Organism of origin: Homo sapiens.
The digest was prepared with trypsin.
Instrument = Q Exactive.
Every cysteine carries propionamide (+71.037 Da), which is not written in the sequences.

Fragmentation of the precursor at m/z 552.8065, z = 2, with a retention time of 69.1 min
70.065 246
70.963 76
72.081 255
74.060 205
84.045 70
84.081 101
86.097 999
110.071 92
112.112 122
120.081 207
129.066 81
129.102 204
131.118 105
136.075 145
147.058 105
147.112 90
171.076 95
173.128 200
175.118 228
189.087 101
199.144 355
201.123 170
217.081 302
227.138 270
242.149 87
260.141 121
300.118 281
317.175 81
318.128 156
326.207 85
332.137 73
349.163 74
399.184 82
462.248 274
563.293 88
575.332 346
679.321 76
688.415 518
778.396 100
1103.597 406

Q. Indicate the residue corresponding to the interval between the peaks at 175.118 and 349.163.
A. The spacing of 174.045 matches cysteine (C) with propionamide, whose residue mass is 174.046.

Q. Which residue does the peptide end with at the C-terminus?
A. That is arginine (R).

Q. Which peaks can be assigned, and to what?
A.
* 175.118 = y1 +R
* 349.163 = y2 +C
* 462.248 = y3 +L
* 575.332 = y4 +I
* 688.415 = y5 +L
* 217.081 = b2 +TD
* 318.128 = b3 +T
* 332.137 = y2-NH3
* 300.118 = b3-H2O
* 399.184 = b4-H2O
* 74.060 = a1
* 189.087 = a2
* 173.128 = TV-CO internal
* 201.123 = TV internal
* 72.081 = imm. V
* 86.097 = imm. L/I

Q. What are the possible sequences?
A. TDTVLILCR
Confidence: secure, 99%

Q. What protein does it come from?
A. Calcyclin-binding protein (CACYBP, Q9HB71), residues 147 to 155.

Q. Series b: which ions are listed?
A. b2 and b3.

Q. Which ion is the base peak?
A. m/z 86.097 is assigned as imm. L/I, that is, the immonium ion of leucine or isoleucine.

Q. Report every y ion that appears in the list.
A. y1, y2, y3, y4 and y5.